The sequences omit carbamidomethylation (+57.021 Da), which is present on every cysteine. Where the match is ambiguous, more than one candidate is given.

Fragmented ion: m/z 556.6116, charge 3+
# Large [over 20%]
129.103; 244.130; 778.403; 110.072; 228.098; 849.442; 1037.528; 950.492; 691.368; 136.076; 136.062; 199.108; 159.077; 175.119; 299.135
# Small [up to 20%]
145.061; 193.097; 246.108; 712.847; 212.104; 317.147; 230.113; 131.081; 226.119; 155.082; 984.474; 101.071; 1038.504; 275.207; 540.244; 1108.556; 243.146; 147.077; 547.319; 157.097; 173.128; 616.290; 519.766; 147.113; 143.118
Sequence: SGVASSAASTASGSSANKK - 99%
Mods: none | Molecular formula: C65H114N22O29 | Calculated monoisotopic mass: 1666.8122 Da | Precursor error: +0.5 ppm | Share of listed intensity explained: 62% | From protein: Peroxisomal membrane protein PEX31 (pex31, V5IKX2) | Protein positions: 380-398 | Organism: Neurospora crassa | Measured neutral mass: 1666.813 Da
Ions assigned: 129.103 -> y1-18 | 244.130 -> b3 | 778.403 -> y8 | 228.098 -> internal ASS-18 | 849.442 -> y9 | 1037.528 -> y11 | 950.492 -> y10 | 691.368 -> y7 | 145.061 -> b2 | 246.108 -> internal ASS | 712.847 -> y16^2 | 212.104 -> internal SAA-18 | 317.147 -> internal ASSA | 230.113 -> internal SAA | 226.119 -> b3-18 | 275.207 -> y2 | 1108.556 -> y12 | 547.319 -> y5 | 147.113 -> y1

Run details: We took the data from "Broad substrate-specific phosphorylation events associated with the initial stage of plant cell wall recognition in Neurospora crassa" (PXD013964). Species of origin: Neurospora crassa. Conditions of this sample: strain: FGSC 2489; genotype: wild type; medium: Vogel's salts, pre-grown on 2% sucrose; treatment: D-galacturonic acid + L-rhamnose; dose: 1 mM each; time: 2 minute. Enzymatic digestion was performed using trypsin. The peptides were measured on Q Exactive.